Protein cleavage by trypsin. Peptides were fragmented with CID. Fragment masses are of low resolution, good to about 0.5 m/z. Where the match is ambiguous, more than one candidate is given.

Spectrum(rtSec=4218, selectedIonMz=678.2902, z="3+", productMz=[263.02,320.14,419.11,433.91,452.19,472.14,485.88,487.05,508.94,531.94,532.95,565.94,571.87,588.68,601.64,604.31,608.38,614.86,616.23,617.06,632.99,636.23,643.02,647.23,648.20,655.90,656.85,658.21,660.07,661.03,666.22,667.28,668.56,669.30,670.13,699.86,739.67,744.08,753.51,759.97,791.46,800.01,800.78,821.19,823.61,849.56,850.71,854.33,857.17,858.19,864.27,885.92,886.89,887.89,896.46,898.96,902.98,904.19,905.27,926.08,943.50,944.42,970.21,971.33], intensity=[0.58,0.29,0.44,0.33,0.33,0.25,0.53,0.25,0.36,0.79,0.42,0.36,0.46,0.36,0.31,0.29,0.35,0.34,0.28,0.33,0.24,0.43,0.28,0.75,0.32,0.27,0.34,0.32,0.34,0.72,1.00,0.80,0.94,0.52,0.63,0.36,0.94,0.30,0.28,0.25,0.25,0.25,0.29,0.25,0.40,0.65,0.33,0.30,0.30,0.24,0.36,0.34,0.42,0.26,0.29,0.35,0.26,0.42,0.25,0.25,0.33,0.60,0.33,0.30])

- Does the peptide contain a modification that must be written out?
  Yes, it is modified: carbamidomethylation on C9, carbamidomethylation on C12 and carbamidomethylation on C15.

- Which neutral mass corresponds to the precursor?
  2031.849 Da, found by subtracting 1.00728 from the m/z and multiplying the difference by 3.

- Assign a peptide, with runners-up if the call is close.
  WSNVQELLC(cam)YAC(cam)DSC(cam)K
P(correct): 99%
Could also be: none found

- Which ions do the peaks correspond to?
  647.23 b10(2+) | 485.88 b8(2+) | 669.30 y5 | 823.61 y13(2+) | 565.94 b9(2+) | 588.68 y9(2+) | 864.27 b14(2+)